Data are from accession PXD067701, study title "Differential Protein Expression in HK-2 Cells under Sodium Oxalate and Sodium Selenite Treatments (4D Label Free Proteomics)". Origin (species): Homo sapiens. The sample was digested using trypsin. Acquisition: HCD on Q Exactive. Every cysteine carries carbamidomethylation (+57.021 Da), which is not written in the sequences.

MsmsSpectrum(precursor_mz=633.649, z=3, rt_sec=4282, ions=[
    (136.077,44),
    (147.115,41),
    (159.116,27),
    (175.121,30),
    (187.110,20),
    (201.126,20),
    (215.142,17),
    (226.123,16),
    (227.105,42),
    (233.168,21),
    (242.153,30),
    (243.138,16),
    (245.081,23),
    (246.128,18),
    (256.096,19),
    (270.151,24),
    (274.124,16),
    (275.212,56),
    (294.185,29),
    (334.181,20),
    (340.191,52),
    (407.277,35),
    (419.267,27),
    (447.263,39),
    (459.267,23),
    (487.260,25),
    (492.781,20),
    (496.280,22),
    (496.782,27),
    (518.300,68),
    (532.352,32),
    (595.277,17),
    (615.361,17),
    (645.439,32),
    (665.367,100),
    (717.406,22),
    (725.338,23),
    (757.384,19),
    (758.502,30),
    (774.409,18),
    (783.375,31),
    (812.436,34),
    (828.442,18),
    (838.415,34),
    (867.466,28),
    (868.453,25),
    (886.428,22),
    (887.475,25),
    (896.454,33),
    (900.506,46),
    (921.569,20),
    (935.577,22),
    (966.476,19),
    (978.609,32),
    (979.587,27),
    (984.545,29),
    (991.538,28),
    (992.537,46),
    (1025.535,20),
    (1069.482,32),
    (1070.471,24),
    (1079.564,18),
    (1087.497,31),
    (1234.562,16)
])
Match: FPLHFDENSFFAGDKK, probability 0.90
Modified residues: none | Elemental formula: C90H123N21O25 | Share of listed intensity explained: 27% | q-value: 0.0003 | Measured neutral mass: 1897.925 Da
Interpreted peaks: 147.12 = y1, 187.11 = y3-NH3 2+, 275.21 = y2, 447.26 = y4, 518.30 = y5, 665.37 = y6, 757.38 = b6, 812.44 = y7, 886.43 = b7, 1069.48 = b9-H2O, 1070.47 = b9-NH3, 1087.50 = b9, 1234.56 = b10